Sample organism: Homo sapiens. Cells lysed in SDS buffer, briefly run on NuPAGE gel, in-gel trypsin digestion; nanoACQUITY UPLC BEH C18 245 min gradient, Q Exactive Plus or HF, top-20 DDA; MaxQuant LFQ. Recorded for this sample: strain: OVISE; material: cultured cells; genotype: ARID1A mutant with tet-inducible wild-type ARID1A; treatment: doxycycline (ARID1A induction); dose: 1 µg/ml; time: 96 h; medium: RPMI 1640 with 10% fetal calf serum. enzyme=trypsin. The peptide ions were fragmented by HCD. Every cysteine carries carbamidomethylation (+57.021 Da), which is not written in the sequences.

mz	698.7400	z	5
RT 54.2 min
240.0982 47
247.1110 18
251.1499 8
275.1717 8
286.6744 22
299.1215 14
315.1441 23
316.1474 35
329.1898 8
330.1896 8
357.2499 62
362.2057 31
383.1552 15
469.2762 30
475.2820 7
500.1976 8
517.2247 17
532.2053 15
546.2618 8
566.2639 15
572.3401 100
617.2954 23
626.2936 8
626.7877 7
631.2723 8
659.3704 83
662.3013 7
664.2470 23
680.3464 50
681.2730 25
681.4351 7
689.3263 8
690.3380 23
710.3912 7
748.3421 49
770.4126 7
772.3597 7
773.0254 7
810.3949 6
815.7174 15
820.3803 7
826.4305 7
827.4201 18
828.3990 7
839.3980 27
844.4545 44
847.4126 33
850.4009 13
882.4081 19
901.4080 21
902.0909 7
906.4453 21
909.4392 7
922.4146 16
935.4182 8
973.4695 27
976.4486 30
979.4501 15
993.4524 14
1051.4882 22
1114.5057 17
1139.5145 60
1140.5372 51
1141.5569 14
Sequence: AQQNTDKDAAAHLQTSHKPSAEDAEGQSPLSQK at M+1 90%
Modified residues: none; Formula: C143H230N46O56; Monoisotopic mass: 3487.6564 Da; Matched intensity: 38%; Bond coverage: 13 of 32; Protein: Nuclear receptor-binding factor 2 (NRBF2, Q96F24); Location: 86-118; Residues the ladder does not order: A1-D8, L13-H17, P19-D23, G26-Q27, Q32-K33
Ions assigned: y5 (572.34), y6 (659.37), y8 (844.45), y3 (362.21), b24^3 (839.40), b18^2 (973.47), b12-18^2 (617.30), y5^2 (286.67), b8 (901.41), b25^3 (882.41), y8-17 (827.42), b11 (1114.51), b23^3 (815.72), y11-18 (1141.56), internal-PSAED (500.20), y6^2 (330.19), b12^2 (626.29), y2 (275.17), b17^2 (909.44), y15^2 (772.36), y7-17 (770.41), y4 (475.28), y8-18 (826.43)